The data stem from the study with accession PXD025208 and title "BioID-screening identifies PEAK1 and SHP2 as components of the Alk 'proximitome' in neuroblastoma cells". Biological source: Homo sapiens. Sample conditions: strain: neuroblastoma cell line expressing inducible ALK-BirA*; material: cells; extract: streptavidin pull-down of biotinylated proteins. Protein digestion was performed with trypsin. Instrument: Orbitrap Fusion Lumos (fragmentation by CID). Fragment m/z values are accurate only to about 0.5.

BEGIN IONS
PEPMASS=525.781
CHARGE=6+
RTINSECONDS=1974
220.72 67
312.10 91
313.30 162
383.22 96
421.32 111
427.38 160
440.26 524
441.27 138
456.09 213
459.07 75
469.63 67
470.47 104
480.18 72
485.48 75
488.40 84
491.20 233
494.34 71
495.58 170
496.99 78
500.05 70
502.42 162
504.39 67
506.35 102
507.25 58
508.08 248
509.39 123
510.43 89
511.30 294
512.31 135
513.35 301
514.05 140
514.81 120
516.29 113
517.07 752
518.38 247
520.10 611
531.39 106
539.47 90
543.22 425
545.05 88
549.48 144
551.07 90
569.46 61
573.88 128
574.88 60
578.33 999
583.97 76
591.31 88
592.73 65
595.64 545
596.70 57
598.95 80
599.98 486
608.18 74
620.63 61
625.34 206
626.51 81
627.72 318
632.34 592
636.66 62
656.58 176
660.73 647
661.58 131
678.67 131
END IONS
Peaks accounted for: 660.73 = b10 3+ | 440.26 = y4 | 511.30 = y5 | 625.34 = y6 | 441.27 = y4 isotope | 512.31 = y5 isotope | 383.22 = y3 | 312.10 = y2 | 626.51 = y6 isotope | 494.34 = y5-NH3 | 220.72 = y4 2+
Possible identities: {"[TMTpro]-LK[TMTpro]GNK[TMTpro]HDDGTQSDSENAGAHR": "almost certain, 99%"}
PTMs: a TMTpro tag on the N-terminus, a TMTpro tag on K2 and a TMTpro tag on K5
Chemical formula: C112[13C]21H216N36[15N]6O45
Monoisotopic mass: 3148.6431 Da
Intensity explained: 19%
Bonds covered: 6 of 20
Species: Homo sapiens
Order not fixed by the main ion series: L1-T10, Q11-E15, H20-R21